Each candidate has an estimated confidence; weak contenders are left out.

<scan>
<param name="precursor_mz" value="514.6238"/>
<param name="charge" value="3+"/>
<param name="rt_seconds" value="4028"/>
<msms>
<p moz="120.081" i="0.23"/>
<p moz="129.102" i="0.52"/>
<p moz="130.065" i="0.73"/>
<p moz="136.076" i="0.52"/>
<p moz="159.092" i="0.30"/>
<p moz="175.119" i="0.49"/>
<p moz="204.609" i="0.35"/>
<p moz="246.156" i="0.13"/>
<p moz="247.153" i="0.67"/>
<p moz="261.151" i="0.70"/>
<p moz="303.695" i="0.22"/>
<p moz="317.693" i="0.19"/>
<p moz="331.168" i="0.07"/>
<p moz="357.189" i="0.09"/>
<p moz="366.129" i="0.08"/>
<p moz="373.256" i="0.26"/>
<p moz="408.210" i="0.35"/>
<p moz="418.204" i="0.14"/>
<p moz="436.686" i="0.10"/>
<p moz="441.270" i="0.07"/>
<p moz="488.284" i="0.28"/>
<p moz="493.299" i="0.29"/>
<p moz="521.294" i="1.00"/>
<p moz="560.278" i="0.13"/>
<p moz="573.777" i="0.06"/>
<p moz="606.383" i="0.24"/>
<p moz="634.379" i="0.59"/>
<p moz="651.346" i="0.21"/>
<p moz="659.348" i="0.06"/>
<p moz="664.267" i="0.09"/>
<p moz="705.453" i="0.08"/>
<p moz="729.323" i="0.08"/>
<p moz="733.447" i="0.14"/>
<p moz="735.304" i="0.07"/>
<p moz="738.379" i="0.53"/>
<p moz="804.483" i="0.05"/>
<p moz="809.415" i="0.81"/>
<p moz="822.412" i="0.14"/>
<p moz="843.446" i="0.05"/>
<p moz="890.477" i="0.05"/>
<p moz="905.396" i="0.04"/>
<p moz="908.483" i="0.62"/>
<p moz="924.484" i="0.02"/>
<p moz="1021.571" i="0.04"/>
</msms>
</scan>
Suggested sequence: RHNLIVASYDVVR, 99%
Modified residues: none
Intensity explained: 66%
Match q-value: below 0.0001
Protein match: TATA-binding protein-associated factor 172 (BTAF1, O14981)
Residues: 1375-1387
Taxon: Homo sapiens
Measured neutral mass: 1540.850 Da
Stretches of unproven order: R1-N3
Assignments:
175.119	y(1)
373.256	y(3)
488.284	y(4)
651.346	y(5)
738.379	y(6)
809.415	y(7)
908.483	y(8)
1021.571	y(9)
408.210	b(3)
204.609	b(3)++
521.294	b(4)
261.151	b(4)++
634.379	b(5)
317.693	b(5)++
733.447	b(6)
804.483	b(7)
890.477	y(8)-H2O
493.299	a(4)
606.383	a(5)
705.453	a(6)
366.129	int(SYD)
136.076	immonium Y

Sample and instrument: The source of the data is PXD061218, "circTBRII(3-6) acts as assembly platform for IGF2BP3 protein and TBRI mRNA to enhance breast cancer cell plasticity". Taxon: Homo sapiens. Sample conditions: strain: MDA-MB-231; material: cell lysate; extract: RNA pull-down with biotinylated antisense probe, on-bead tryptic digest. Proteolysis: trypsin. MS instrument: Orbitrap Exploris 480 | fragmentation: HCD.